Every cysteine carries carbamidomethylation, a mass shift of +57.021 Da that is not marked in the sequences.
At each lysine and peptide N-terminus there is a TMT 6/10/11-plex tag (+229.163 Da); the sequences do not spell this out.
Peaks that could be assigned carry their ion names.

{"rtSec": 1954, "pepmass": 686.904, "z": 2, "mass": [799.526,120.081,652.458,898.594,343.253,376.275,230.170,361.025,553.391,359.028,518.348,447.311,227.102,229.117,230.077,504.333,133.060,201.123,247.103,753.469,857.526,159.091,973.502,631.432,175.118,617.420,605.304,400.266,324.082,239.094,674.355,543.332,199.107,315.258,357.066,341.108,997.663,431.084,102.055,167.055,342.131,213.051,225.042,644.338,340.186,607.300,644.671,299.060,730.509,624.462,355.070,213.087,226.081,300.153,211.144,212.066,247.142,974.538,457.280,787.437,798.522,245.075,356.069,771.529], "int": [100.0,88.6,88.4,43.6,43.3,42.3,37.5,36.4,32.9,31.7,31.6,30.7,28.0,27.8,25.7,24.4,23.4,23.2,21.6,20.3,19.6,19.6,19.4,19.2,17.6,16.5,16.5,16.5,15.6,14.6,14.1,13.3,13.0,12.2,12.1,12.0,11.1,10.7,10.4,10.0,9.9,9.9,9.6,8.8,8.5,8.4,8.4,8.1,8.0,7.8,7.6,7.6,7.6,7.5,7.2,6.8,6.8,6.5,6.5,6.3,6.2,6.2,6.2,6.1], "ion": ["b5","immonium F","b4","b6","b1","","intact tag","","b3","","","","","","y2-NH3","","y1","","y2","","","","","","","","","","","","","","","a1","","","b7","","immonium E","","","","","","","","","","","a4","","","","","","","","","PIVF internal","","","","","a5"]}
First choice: LPIVFVVENN
Confidence: 0.99
Also possible: n/a
Modifications: only the fixed ones; Elemental formula: C62[13C]4H106N13[15N]O17; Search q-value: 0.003; Source protein: Pyruvate dehydrogenase E1 component subunit alpha (pdhA, A0A222EUL2); Location: 201-210; Neutral mass: 1371.793 Da; Order not shown by the fragments: P2-I3

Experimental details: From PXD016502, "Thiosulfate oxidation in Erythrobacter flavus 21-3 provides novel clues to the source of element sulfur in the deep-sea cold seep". The sample was sourced from Qipengyuania flava. Experimental condition: strain: 21-3; genome: CP032228; material: cells; genotype: wild type; medium: 2216E marine broth in artificial seawater. Peptides were produced with trypsin as the protease. Spectra from Q Exactive Plus, fragmentation method HCD.